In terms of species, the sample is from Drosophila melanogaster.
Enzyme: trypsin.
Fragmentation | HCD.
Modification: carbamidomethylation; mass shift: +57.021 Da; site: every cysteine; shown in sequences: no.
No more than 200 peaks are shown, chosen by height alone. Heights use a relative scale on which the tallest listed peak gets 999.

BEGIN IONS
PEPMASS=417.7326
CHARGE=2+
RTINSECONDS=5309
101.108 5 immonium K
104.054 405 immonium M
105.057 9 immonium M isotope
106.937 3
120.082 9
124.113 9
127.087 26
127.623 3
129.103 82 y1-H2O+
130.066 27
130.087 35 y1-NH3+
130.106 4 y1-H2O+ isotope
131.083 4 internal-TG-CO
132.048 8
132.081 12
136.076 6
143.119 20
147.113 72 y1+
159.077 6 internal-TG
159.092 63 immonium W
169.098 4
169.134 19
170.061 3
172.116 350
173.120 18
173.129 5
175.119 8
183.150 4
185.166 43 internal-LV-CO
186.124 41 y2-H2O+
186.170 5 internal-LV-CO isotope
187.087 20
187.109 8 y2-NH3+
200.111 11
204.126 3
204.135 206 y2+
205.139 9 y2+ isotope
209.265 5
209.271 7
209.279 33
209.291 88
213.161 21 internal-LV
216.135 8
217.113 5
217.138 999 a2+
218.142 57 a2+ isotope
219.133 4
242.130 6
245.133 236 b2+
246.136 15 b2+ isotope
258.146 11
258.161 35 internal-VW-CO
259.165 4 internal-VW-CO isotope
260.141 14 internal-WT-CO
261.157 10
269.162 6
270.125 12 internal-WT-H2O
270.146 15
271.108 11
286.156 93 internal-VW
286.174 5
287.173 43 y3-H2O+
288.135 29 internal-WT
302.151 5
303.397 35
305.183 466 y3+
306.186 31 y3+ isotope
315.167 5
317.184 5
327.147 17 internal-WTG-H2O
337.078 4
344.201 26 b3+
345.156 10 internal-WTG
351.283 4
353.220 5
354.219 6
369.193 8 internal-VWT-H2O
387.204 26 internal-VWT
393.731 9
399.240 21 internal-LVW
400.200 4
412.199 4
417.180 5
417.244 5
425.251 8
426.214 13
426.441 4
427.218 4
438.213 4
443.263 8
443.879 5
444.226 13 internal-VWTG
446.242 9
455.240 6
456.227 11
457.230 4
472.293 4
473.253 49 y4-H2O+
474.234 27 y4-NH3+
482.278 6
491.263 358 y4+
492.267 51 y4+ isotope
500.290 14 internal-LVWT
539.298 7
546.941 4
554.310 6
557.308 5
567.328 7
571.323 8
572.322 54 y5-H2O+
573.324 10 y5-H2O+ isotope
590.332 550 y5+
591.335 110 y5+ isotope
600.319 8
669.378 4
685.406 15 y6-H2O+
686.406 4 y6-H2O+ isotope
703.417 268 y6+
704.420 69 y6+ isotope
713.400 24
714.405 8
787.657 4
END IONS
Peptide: MLVWTGK [99%]
Theoretical neutral mass: 833.4469 Da
Precursor error: +4.4 ppm
Bonds covered: 6 of 6
From protein: UPF0389 protein CG9231 (CG9231, Q9VW12)
Residues: 38-44
Taxon: Drosophila melanogaster
Observed mass: 833.451 Da
Residues whose order the peaks leave open: none